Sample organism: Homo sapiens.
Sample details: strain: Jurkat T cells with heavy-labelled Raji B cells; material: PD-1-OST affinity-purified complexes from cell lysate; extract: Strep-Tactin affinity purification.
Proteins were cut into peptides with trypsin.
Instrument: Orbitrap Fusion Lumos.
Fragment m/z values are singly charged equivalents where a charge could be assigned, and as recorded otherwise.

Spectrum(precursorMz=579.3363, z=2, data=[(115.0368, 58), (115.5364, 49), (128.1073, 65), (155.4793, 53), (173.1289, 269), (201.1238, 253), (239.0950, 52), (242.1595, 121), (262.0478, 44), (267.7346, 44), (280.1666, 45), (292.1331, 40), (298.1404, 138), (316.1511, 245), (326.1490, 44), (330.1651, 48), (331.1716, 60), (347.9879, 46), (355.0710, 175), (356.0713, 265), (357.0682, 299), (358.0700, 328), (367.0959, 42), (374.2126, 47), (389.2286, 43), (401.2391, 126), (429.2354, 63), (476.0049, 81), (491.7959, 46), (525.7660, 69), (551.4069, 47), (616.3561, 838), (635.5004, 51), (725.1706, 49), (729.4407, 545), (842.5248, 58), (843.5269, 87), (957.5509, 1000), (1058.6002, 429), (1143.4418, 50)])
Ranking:
1. VTDLLGGLFSK(+8.01) - 99%
Chemical formula: C47[13C]6H88N10[15N]2O16; Calculated monoisotopic mass: 1156.6583 Da; Error: -0.2 ppm; Matched intensity: 65%; Bonds covered: 7 of 10; From protein: Mitochondrial import inner membrane translocase subunit TIM44 (TIMM44, O43615); Protein's organism: Homo sapiens; Measured neutral mass: 1156.658 Da
Peak labels:
y2 242.1595
y3 389.2286
y6 616.3561
y7 729.4407
y8 842.5248
y9 957.5509
y10 1058.6002
b2 201.1238
b3 316.1511
b4 429.2354
b3-18 298.1404
a2 173.1289
a4 401.2391
int(TDL) 330.1651